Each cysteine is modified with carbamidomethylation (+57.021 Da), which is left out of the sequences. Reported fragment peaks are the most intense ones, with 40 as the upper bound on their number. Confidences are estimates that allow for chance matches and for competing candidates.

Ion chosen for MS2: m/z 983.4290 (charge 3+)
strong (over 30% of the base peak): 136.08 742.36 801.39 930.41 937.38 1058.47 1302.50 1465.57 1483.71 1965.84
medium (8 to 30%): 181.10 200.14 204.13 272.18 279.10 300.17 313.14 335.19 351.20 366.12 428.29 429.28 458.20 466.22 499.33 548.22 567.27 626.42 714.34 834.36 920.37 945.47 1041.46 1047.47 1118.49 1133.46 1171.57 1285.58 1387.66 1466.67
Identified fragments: [(204.13, "y2 +GK"), (351.20, "y3 +F"), (466.22, "y4 +D"), (567.27, "y5 +T"), (714.34, "y6 +F"), (801.39, "y7 +S"), (930.41, "y8 +E"), (1058.47, "y9 +Q"), (1171.57, "y10 +L"), (1285.58, "y11 +N"), (1483.71, "y13 +PT"), (742.36, "y13++"), (937.38, "b8"), (1302.50, "b11 +SYD"), (1465.57, "b12 +Y"), (1041.46, "y9-NH3"), (1466.67, "y13-NH3"), (920.37, "b8-NH3"), (279.10, "int YD"), (366.12, "int SYD"), (136.08, "immonium Y")]
Suggested sequence: VTSNYENESYDYPTNLQESFTDFGK, 0.99
PTMs: none | Theoretical neutral mass: 2947.2672 Da | Share of listed intensity explained: 64% | Cleavages seen: 13 of 24 | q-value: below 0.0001 | Order taken from the database: V1-E8, S9-D11, P13-T14, G24-K25

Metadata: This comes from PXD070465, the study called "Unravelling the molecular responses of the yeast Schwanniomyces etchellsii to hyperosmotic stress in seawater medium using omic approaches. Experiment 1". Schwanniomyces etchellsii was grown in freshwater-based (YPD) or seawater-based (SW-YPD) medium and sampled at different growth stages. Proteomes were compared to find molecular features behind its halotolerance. Sample details: organism: Schwanniomyces etchellsii; strain: CECT 11406; material: yeast cells. Enzyme: trypsin. Recorded on TripleTOF 6600+.